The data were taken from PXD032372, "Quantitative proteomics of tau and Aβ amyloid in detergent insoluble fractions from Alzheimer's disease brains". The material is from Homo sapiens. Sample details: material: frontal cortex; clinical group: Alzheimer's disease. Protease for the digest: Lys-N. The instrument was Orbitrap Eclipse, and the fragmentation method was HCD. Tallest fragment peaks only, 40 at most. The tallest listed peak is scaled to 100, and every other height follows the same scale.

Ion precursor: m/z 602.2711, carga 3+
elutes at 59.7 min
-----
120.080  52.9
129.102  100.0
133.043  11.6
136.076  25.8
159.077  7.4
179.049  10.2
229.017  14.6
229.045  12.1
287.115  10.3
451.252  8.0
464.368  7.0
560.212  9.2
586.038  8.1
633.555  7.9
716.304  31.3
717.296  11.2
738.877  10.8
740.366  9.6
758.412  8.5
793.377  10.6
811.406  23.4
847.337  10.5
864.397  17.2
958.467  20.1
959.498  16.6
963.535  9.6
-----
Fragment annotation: immonium F at 120.080, y2 at 287.115, y5 at 560.212, y7 at 716.304, b7 at 740.366, b8-H2O at 793.377, b8 at 811.406, y8 at 847.337, b9 at 958.467
Shortlist:
  KAPQEADAFMGVESGHM | 0.90
Formula: C76H117N21O26S2
Calculated mass: 1803.7920 Da
Bond coverage: 6 of 16
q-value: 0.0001
Protein: Microtubule-associated protein 2 (MAP2, P11137)
Location: 1083-1099
Order not shown by the fragments: K1-D7, G11-V12, E13-G15, H16-M17